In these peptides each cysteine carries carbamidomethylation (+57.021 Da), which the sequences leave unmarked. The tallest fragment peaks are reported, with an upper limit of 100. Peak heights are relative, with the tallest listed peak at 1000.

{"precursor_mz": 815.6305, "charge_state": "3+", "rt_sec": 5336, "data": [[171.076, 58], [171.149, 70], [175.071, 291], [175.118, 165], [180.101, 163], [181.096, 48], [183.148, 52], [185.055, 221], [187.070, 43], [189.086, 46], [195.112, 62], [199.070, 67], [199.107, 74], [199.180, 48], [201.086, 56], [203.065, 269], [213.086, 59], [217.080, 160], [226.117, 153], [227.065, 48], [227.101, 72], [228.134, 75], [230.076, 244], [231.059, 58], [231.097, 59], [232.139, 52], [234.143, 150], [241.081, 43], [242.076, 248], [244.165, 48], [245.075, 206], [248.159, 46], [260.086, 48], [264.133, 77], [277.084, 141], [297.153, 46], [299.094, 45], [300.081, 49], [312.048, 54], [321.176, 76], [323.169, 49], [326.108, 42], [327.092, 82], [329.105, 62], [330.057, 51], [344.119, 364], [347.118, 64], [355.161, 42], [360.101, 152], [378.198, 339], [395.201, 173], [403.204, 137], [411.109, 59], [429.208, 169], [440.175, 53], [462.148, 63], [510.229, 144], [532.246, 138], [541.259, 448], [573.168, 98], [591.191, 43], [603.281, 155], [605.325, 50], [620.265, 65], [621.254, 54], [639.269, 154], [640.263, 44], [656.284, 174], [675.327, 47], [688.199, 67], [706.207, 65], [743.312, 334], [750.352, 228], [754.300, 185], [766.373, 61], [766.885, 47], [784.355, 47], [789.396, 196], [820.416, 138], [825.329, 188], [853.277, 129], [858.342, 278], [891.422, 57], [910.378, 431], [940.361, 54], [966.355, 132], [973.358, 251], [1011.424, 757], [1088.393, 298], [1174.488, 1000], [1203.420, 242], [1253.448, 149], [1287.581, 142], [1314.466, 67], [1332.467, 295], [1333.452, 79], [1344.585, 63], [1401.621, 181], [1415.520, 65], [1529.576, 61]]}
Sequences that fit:
- DSGSDEDFLM(ox)EDDDDSDYGSSK | 0.99
PTMs: oxidation on M10 | Chemical formula: C96H137N23O50S | Monoisotopic mass: 2443.8605 Da | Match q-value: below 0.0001 | Measured neutral mass: 2443.870 Da
Peak annotations: 234.143 y_2 | 321.176 y_3 | 378.198 y_4 | 541.259 y_5 | 656.284 y_6 | 743.312 y_7 | 858.342 y_8 | 973.358 y_9 | 1088.393 y_10 | 1203.420 y_11 | 1332.467 y_12 | 203.065 b_2 | 260.086 b_3 | 347.118 b_4 | 462.148 b_5 | 591.191 b_6 | 706.207 b_7 | 853.277 b_8 | 966.355 b_9 | 1314.466 y_12-H2O | 185.055 b_2-H2O | 242.076 b_3-H2O | 329.105 b_4-H2O | 573.168 b_6-H2O | 688.199 b_7-H2O | 175.071 a_2 | 360.101 int(DED)
Probable second peptide in the scan: NDGGIYTCFAENNR (2+, m/z 815.85): 175.118 y_1 | 230.076 b_2 | 344.119 b_4 | 403.204 y_3 | 532.246 y_4 | 603.281 y_5 | 620.265 b_6 | 750.352 y_6 | 910.378 y_7 | 1011.424 y_8 | 1174.488 y_9 | 1344.585 y_11 | 1401.621 y_12

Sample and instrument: Organisms in this study: Macaca mulatta and Rattus norvegicus. Recorded for this sample: material: dorsolateral prefrontal cortex; time: 19.5 years of age; age group: aged, low tau phosphorylation; extract: heat-stable fraction, TiO2 phosphopeptide enrichment. Protease: trypsin. Data acquired on Q Exactive.